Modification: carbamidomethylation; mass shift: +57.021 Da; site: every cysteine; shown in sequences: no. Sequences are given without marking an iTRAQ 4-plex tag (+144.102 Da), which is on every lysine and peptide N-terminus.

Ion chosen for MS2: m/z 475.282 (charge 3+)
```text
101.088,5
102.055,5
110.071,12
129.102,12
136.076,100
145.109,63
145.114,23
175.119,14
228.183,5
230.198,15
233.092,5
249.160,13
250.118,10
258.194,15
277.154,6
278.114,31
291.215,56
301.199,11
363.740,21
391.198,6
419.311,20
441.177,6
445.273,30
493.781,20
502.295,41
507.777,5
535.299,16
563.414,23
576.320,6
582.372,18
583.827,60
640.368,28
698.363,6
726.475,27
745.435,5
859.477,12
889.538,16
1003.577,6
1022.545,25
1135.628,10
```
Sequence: IYNYYKK 0.99
Cleavages seen: 6 of 6; Source protein: Transaldolase (Taldo1, Q93092); Observed mass: 1422.824 Da; Residues whose order the peaks leave open: none
Labelled peaks: 291.215 (y1); 563.414 (y2); 726.475 (y3); 363.740 (y3 2+); 889.538 (y4); 445.273 (y4 2+); 1003.577 (y5); 502.295 (y5 2+); 583.827 (y6 2+); 258.194 (b1); 535.299 (b3); 698.363 (b4); 493.781 (y5-NH3 2+); 230.198 (a1); 250.118 (internal-YN-CO); 278.114 (internal-YN); 441.177 (internal-YNY); 136.076 (imm(Y)); 145.109 (tag ion)

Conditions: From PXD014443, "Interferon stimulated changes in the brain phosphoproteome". The sample under study is from Mus musculus. Digest: trypsin. Recorded on Q Exactive.